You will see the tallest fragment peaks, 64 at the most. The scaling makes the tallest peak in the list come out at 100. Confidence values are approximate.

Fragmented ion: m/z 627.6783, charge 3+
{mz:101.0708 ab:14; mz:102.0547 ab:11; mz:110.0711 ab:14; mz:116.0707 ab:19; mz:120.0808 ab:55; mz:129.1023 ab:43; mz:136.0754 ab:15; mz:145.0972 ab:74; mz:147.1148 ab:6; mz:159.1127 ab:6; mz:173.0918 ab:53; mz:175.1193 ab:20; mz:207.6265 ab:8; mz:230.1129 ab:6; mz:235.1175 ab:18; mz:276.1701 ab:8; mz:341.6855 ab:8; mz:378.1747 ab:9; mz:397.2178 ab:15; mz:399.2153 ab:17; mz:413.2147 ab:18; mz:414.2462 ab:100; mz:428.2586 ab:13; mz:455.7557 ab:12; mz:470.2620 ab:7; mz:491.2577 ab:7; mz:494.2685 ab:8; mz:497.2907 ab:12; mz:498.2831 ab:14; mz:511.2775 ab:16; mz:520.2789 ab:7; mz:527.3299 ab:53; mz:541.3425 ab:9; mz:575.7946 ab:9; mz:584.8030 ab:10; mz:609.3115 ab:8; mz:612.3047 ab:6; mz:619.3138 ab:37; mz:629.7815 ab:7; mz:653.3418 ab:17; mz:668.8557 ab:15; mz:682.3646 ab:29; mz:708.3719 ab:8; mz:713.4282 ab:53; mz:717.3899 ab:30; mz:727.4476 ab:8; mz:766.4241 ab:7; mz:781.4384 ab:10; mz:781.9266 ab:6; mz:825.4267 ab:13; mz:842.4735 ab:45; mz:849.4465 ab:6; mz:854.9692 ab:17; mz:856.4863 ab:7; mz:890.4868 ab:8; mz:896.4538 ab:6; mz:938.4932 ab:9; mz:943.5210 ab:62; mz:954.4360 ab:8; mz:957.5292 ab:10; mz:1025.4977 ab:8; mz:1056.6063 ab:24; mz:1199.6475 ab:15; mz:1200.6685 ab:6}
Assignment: TAFKPHE[+14.0157]LTESVLPAAR, fairly confident, 90%
PTMs: methylation on E7
Elemental formula: C85H137N23O25
Monoisotopic mass: 1880.0156 Da
Explained intensity: 73%
Protein: Cytochrome b-c1 complex subunit 2, mitochondrial (QCR2, P07257)
Order not fixed by the main ion series: S11-V12, P14-A16
Marked peaks: 175.1193 -> y(1) | 414.2462 -> y(4) | 207.6265 -> y(4)²⁺ | 527.3299 -> y(5) | 713.4282 -> y(7) | 842.4735 -> y(8) | 943.5210 -> y(9) | 1056.6063 -> y(10) | 1199.6475 -> y(11) | 668.8557 -> y(12)²⁺ | 717.3899 -> y(13)²⁺ | 781.4384 -> y(14)²⁺ | 854.9692 -> y(15)²⁺ | 890.4868 -> y(16)²⁺ | 173.0918 -> b(2) | 682.3646 -> b(6) | 341.6855 -> b(6)²⁺ | 825.4267 -> b(7) | 413.2147 -> b(7)²⁺ | 520.2789 -> b(9)²⁺ | 584.8030 -> b(10)²⁺ | 397.2178 -> y(4)-NH3 | 511.2775 -> b(9)-H2O²⁺ | 575.7946 -> b(10)-H2O²⁺ | 619.3138 -> b(11)-H2O²⁺ | 145.0972 -> a(2) | 235.1175 -> internal PH | 276.1701 -> internal FK | 378.1747 -> internal PHE[+14.0157] | 491.2577 -> internal PHE[+14.0157]L | 102.0547 -> imm. E | 110.0711 -> imm. H | 120.0808 -> imm. F

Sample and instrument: Source species: Saccharomyces cerevisiae. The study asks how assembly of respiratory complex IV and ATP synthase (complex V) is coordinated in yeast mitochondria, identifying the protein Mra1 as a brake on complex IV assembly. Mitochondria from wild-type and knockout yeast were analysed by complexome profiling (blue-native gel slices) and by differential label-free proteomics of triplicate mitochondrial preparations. The sample: material: mitochondria. Proteins were subjected to digestion with trypsin. Recorded on Orbitrap Exploris 480.